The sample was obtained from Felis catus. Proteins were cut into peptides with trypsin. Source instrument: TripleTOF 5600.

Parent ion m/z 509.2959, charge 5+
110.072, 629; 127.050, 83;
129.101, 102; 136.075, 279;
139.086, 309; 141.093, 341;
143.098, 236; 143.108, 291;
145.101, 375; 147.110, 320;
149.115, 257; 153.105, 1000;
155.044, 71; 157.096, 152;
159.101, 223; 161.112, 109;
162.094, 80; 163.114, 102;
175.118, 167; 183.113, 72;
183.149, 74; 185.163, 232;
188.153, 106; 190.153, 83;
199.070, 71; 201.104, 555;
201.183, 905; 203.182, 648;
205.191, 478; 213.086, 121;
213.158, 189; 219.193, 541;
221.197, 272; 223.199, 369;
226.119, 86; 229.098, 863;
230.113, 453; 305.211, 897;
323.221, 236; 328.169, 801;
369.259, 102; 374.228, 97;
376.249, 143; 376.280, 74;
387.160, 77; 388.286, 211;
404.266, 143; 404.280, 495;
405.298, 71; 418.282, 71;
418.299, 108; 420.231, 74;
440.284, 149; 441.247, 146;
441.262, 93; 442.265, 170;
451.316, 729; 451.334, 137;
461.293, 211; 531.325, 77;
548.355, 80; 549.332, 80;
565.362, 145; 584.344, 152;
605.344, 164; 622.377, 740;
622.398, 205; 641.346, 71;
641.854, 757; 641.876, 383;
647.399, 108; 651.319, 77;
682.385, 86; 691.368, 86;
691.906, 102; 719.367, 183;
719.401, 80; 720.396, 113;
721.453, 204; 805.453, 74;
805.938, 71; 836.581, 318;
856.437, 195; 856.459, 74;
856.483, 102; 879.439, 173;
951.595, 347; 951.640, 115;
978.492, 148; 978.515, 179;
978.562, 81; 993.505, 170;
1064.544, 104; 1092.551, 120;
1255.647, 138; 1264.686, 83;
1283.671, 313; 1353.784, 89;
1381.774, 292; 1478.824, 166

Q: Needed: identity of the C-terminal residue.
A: Lysine, K.

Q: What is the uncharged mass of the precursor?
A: The calculation (m/z − 1.00728) × 5 returns 2541.443 Da.

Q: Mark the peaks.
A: y1 +K(itraq8) 451.316, y2 +N 565.362, y3 +G 622.377, y4 +V 721.453, b1 +(itraq8)-V 404.280, b2 +K(itraq8) 836.581, b3 +D 951.595, b5^2 +SE 584.344, b6^2 +D 641.854, b7 +V 1381.774, b8 +P 1478.824, b6-H2O 1264.686, b7-H2O^2 682.385, a1 376.280, a7 1353.784, whole tag 305.211

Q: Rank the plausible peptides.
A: (itraq8)-VK(itraq8)DSEDVPMVLVGNK(itraq8)
Assignment confidence: confident, 99%

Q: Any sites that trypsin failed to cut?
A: The peptide has 1, after K2.

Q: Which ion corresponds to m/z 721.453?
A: That peak, m/z 721.453, is y4: the last 4 residues (VGNK), charge 1+.